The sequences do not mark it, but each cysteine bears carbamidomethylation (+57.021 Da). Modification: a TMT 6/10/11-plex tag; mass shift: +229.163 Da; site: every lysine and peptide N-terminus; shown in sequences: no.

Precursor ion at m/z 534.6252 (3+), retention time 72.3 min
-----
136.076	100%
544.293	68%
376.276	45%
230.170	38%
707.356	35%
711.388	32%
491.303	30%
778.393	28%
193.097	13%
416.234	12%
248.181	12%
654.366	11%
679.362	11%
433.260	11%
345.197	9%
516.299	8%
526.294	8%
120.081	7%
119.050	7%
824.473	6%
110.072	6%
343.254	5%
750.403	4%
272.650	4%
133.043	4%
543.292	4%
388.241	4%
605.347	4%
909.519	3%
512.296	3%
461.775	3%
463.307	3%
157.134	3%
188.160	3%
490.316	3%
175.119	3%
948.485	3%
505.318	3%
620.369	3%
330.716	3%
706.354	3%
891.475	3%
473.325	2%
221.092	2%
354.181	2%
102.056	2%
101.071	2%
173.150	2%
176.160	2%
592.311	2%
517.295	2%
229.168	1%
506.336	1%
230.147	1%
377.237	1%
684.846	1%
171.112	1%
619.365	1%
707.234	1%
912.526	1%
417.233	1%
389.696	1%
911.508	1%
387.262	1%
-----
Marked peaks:
- imm. Q, 101.071
- imm. Y, 136.076
- int(LG), 171.112
- int(GY-CO), 193.097
- int(GY), 221.092
- cleaved tag, 230.170
- b1, 345.197
- y1, 376.276
- a2, 388.241
- b2, 416.234
- y2, 491.303
- a3, 516.299
- b3, 544.293
- y3, 654.366
- a4, 679.362
- b4, 707.356
- y4, 711.388
- a5, 750.403
- b5, 778.393
- y5, 824.473
- b6, 891.475
Plausible peptides:
1) DAQYALGYDK [very high]
Modified residues: only the fixed ones; Calculated monoisotopic mass: 1600.8503 Da; Intensity explained: 77%; Cleavages seen: 9 of 9; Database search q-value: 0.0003; Taxon: Felis catus; Measured neutral mass: 1600.854 Da; Order taken from the database: none

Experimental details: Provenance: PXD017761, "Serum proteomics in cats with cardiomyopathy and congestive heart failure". The sample was obtained from Felis catus. The study looks for serum protein biomarkers of feline primary cardiomyopathy with congestive heart failure. Serum from cats with cardiomyopathy and congestive heart failure, cats with asymptomatic cardiomyopathy and healthy cats was compared by TMT-based quantitative proteomics. Each run is a TMT sixplex pool of five samples plus a pooled internal standard. Recorded for this sample: material: serum. Protein cleavage by trypsin. Instrument for these spectra: Q Exactive.